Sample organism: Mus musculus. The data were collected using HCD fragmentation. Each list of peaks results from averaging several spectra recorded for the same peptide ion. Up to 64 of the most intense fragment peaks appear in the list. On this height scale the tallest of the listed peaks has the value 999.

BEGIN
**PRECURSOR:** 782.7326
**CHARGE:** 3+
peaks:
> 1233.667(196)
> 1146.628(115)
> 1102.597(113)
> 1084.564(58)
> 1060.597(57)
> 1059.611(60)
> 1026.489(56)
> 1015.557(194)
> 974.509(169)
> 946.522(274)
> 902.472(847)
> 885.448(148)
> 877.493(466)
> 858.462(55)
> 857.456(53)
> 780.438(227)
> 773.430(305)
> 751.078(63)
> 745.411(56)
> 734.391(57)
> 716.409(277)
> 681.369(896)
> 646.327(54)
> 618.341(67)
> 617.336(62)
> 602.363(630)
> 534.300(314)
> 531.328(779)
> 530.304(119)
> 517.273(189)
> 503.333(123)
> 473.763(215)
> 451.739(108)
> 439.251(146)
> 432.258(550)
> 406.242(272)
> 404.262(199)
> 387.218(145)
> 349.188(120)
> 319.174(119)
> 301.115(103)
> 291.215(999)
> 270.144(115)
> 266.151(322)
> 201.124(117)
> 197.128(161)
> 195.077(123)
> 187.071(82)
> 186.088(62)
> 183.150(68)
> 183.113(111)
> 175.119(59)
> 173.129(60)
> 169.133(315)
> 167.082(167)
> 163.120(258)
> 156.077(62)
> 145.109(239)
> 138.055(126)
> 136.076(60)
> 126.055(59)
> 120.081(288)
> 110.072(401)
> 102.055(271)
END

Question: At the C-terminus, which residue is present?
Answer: K, lysine.

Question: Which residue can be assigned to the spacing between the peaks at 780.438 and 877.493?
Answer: For a gap of 97.055, the match is proline (P), with residue mass 97.053.

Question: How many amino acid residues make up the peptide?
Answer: 19 residues in total.

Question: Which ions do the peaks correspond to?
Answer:
y1 291.215
y4 681.369
b8 902.472
b4 531.328
b5 602.363
b3 432.258
y6 877.493
internal PV-CO 169.133
y3 534.300
b7 773.430
immonium F 120.081
b6 716.409
y7-H3PO4 946.522
y2 406.242
immonium E 102.055
intact tag 145.109
y5 780.438
y7-H3PO4++ 473.763
a3 404.262
y10-H3PO4 1233.667
b9 1015.557
y3-NH3 517.273
internal PV 197.128
b8-NH3 885.448
y6++ 439.251
a4 503.333
y8-H3PO4++ 530.304
b2 319.174
internal SL 201.124
y9-H3PO4 1146.628
b10 1102.597
internal SL-H2O 183.113
internal NGE 301.115
internal GE 187.071
y10-H3PO4++ 617.336
internal AN 186.088
internal SL-CO 173.129
y7-H2O 1026.489

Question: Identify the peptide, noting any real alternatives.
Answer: (+144.10)-SSLVANGELSSLS(+79.97)PVFQDK(+144.10), confident

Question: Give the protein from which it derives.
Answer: E3 ubiquitin-protein ligase CHFR (Chfr, Q810L3), residues 219 to 237.